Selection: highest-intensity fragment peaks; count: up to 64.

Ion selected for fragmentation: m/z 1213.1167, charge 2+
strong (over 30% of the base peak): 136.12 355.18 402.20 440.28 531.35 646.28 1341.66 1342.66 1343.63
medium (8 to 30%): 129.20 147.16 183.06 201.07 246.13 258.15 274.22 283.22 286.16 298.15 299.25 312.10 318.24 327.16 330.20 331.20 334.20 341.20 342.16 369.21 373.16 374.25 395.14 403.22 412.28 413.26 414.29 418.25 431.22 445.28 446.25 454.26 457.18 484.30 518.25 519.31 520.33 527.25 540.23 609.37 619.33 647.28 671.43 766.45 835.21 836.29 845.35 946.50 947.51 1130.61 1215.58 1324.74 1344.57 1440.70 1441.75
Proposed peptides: {"DGISYTFSIVPN(+0.98)ALGKDDEVRK": "55%", "DGISYTFSIVPNALGKDDEVRK picked at isotope +1": "25%"}
The extra dalton could be deamidation or an isotope peak.
Observed mass: 2424.219 Da
Fragment assignments (best match): 147.16 y1+; 402.20 y3+; 531.35 y4+; 646.28 y5+; 946.50 y8+; 1130.61 y10+; 1342.66 y12+; 1441.75 y13+; 286.16 b3+; 373.16 b4+; 355.18 b4-H2O+; 518.25 b5-H2O+; 619.33 b6-H2O+; 258.15 a3+; 609.37 a6+; 136.12 imm. Y; 1343.63 y12+ 13C

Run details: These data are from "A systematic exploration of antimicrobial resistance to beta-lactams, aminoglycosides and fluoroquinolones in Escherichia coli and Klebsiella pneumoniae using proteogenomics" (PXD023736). The sample analysed here came from Escherichia coli. The sample: material: cell pellet; medium: Mueller-Hinton II broth; time: overnight culture. Digestion of the proteins employed trypsin. Instrument: Orbitrap Fusion Lumos (fragmentation by HCD). MS2 resolution: low (0.5 m/z tolerance).